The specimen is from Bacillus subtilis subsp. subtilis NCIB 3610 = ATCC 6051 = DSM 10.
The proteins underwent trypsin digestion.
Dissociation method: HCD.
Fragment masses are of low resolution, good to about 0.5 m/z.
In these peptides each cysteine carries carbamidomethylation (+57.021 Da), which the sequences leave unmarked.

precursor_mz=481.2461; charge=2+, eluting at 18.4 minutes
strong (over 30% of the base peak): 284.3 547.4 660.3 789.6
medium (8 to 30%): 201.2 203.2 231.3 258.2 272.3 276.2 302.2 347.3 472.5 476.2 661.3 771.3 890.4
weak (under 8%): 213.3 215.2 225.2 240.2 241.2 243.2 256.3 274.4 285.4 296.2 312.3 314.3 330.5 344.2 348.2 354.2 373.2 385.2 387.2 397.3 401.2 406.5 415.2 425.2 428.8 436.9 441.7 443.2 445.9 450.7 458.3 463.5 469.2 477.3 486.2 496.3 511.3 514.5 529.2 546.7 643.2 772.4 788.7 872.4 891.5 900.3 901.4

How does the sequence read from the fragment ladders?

The neutral mass of the precursor (m/z 481.2461, 2+) is 960.478 Da.

y ladder (C-terminus first), start = water + proton (19.018):
y2 276.2: +257.2 = a mass that would fit A + W, or C(+57.02) + P, or E + K/Q, or R + T
y3 347.3: +71.1 = A
y4 476.2: +128.9 = E
y5 547.4: +71.2 = A
y6 660.3: +112.9 = L/I
y7 789.6: +129.3 = E
y8 890.4: +100.8 = T
The last y ion falls 71.1 short of MH+, which corresponds to A

b series, read from the N-terminus, beginning at a proton (1.007):
b? 302.2: +301.2 = a mass that would fit D + W
b? 415.2: +113.0 = L/I
b? 486.2: +71.0 = A

What the steps support is ATELAEA[gap 257.2]; they leave the rest open. Mass does not tell L from I, so L stands for either.

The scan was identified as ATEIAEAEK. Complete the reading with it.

EK weighs 257.138, for the gap of 257.2.
The whole peptide comes to 960.476 Da, against 960.478 measured.

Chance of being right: 99%
Peak annotations: [(258.2, "y2-H2O+"), (276.2, "y2+"), (284.3, "b3-H2O+"), (302.2, "b3+"), (347.3, "y3+"), (397.3, "b4-H2O+"), (415.2, "b4+"), (472.5, "p-H2O++"), (476.2, "y4+"), (477.3, "y4+ isotope"), (486.2, "b5+"), (529.2, "y5-H2O+"), (547.4, "y5+"), (660.3, "y6+"), (661.3, "y6+ isotope"), (789.6, "y7+"), (890.4, "y8+"), (891.5, "y8+ isotope")]